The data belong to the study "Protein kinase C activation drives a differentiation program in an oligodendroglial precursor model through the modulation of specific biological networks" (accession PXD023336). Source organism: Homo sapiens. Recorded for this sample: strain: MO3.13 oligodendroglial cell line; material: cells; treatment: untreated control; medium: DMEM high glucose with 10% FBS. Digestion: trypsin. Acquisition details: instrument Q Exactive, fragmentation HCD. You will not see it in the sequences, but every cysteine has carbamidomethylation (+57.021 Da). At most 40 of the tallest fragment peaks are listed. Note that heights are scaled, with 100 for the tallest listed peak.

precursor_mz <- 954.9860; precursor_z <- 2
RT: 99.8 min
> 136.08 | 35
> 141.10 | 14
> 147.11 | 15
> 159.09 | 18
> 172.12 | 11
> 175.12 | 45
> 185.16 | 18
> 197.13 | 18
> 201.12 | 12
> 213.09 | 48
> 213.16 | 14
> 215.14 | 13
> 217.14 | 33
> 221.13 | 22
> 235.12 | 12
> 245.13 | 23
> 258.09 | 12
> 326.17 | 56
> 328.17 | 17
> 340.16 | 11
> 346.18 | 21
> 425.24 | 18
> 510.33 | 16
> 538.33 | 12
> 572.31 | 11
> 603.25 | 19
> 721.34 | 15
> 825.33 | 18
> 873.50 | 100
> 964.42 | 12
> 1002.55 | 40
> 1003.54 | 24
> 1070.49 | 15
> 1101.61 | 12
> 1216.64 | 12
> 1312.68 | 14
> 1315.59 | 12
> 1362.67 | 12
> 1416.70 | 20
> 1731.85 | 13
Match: MLTFSNNVEPANGFLVR
Match confidence: fairly high
Not ruled out: none
PTMs: none
Monoisotopic mass: 1907.9564 Da
Precursor mass error: +0.6 ppm
Intensity explained: 43%
Bond coverage: 6 of 16
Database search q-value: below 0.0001
Organism: Homo sapiens
Observed mass: 1907.957 Da
Annotation:
y1+: 175.12
a2+: 217.14
b2+: 245.13
internal-VEP: 326.17
b3-H2O+: 328.17
internal-PANG: 340.16
b3+: 346.18
y8+: 873.50
y9+: 1002.55
y10+: 1101.61
y12-NH3+: 1312.68